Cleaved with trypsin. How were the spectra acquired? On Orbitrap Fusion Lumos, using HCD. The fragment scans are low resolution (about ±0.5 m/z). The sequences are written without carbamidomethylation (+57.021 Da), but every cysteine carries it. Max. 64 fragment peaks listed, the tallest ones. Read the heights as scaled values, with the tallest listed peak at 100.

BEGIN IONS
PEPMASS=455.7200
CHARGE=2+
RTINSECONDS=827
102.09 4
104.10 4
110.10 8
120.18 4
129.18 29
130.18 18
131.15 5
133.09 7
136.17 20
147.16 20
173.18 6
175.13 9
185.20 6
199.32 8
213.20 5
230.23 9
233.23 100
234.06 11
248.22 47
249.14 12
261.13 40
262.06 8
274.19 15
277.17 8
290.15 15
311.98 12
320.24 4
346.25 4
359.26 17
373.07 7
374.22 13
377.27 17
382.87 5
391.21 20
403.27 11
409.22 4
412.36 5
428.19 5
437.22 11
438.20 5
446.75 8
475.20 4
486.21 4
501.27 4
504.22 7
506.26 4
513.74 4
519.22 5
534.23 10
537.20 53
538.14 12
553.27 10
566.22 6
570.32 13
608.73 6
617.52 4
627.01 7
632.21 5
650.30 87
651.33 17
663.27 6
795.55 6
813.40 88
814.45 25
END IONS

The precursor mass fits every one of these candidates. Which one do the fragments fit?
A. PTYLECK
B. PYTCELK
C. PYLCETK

Candidate C: PYLCETK. Ion matches (b and y): 4 for A, 5 for B and 10 for C.

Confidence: 0.99
Assignments:
147.16 → y1
248.22 → y2
377.27 → y3
537.20 → y4
650.30 → y5
813.40 → y6
261.13 → b2
374.22 → b3
534.23 → b4
663.27 → b5
129.18 → y1-H2O
230.23 → y2-H2O
359.26 → y3-H2O
519.22 → y4-H2O
233.23 → a2
346.25 → a3
506.26 → a4
446.75 → p-H2O++
136.17 → immonium Y
538.14 → y4 iso1
651.33 → y5 iso1
814.45 → y6 iso1